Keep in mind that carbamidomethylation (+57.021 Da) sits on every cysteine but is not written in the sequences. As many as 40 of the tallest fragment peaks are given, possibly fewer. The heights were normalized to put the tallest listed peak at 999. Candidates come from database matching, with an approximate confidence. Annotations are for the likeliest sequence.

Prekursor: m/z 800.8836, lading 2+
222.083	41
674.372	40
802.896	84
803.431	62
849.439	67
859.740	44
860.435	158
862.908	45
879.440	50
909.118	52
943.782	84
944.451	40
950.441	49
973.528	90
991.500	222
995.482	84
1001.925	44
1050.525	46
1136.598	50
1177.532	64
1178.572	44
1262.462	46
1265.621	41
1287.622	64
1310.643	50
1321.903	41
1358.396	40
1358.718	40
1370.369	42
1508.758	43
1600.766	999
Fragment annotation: 674.37 (y6+), 860.44 (y8+), 973.53 (y9+), 1136.60 (y10+), 1265.62 (y11+), 1600.77 (parent+)
Proposed peptide: GMFEYIGELADDIK
ID confidence: very likely, 90%
Modifications: none; Molecular formula: C72H109N15O24S; Calculated monoisotopic mass: 1599.7491 Da; Precursor mass error: +2.2 ppm; Bonds covered: 5 of 13; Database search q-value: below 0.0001; Protein: Molybdenum cofactor biosynthesis protein A (CPM_1325, A0A1N5VD32); Location: 415-428; Observed mass: 1599.753 Da; Order not shown by the fragments: G1-F3, G7-E8, L9-K14

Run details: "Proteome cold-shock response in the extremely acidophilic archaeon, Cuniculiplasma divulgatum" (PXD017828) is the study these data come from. Taxonomy: Cuniculiplasma divulgatum. The sample: strain: S5 (JCM 30642T); material: cells; medium: modified DSMZ medium 88. Proteins were subjected to digestion with trypsin.